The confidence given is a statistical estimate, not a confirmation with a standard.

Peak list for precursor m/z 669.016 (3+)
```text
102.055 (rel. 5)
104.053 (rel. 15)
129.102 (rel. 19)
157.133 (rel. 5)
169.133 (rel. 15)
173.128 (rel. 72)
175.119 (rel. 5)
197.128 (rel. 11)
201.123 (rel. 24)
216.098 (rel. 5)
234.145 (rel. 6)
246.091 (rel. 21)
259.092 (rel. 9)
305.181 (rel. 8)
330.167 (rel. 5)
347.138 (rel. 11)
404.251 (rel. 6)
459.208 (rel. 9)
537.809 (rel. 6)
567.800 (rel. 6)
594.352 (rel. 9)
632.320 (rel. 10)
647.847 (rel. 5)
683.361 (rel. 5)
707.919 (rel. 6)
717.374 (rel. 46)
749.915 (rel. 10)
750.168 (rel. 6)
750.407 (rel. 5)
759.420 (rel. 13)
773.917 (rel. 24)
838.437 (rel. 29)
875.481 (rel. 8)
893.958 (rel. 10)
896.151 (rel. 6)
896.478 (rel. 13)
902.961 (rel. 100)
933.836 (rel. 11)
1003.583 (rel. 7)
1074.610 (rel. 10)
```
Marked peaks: {"y1": 175.12, "y9++": 567.80, "y10++": 632.32, "y12++": 717.37, "y13++": 773.92, "y14++": 838.44, "y15++": 902.96, "b2": 201.12, "b3": 330.17, "b4": 459.21, "y15-H2O++": 893.96, "a2": 173.13, "int(EE)": 259.09, "imm(E)": 102.06, "imm(M)": 104.05}
Assignment: TVEEIVAEMLETRLSER
Probability correct: 0.90
Other candidates: none in contention
PTMs: none
Monoisotopic mass: 2004.0198 Da
Protein match: Sulfate adenylyltransferase subunit 2 (cysD, B2URN8)
Taxon: Akkermansia muciniphila
Observed mass: 2004.026 Da
Residues whose order the peaks leave open: T1-V2, V6-A7, M9-E16
Probably mixed in: MNTPVLNDNLRAATEALCNLLAKEDKVVASK [z=5] - y2 234.15, b2 246.09, y3 305.18, b3 347.14, y4 404.25, y8 875.48, y9 1003.58, y10 1074.61

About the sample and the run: Source organism: Akkermansia muciniphila ATCC BAA-835. Experimental condition: strain: MucT (ATCC BAA-835); material: cells; medium: basal medium; treatment: vehicle control; time: 12 h. Protease: trypsin. Which instrument and fragmentation? Orbitrap Exploris 480 and HCD.